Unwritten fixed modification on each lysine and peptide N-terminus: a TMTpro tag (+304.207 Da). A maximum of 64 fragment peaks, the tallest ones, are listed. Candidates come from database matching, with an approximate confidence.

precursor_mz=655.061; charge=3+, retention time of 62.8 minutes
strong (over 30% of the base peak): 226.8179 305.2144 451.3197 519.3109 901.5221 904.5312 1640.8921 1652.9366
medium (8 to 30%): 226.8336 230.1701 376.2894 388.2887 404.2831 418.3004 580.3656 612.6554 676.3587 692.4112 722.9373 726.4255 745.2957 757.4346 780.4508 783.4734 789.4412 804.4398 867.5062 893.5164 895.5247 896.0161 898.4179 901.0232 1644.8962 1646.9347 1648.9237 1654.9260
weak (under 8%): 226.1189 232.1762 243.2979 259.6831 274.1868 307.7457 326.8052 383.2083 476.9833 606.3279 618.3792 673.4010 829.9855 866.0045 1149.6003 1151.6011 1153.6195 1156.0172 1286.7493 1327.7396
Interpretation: VDVGEFKEK
Estimated probability: 99%
Competing matches: none found
Modified residues: only the fixed ones; Elemental formula: C71[13C]21H150N14[15N]6O25; Backbone bonds with an ion: 6 of 8; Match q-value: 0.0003; Organism: Bdellovibrio bacteriovorus
Fragment matches: 305.2144 (intact tag), 376.2894 (a1), 404.2831 (b1), 451.3197 (y1), 519.3109 (b2), 580.3656 (y2), 618.3792 (b3), 673.4010 (y6++), 692.4112 (b7++), 722.9373 (y7++), 780.4508 (y8++), 804.4398 (b5)

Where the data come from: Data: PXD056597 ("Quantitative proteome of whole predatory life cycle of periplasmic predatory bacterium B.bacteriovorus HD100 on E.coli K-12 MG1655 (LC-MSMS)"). The sample derives from Bdellovibrio bacteriovorus HD100. Sample details: strain: HD100 and K-12 MG1655; material: cell pellet; genotype: wild type; medium: Ca/HEPES buffer. The digesting enzyme was trypsin. Data were collected on Orbitrap Fusion Lumos.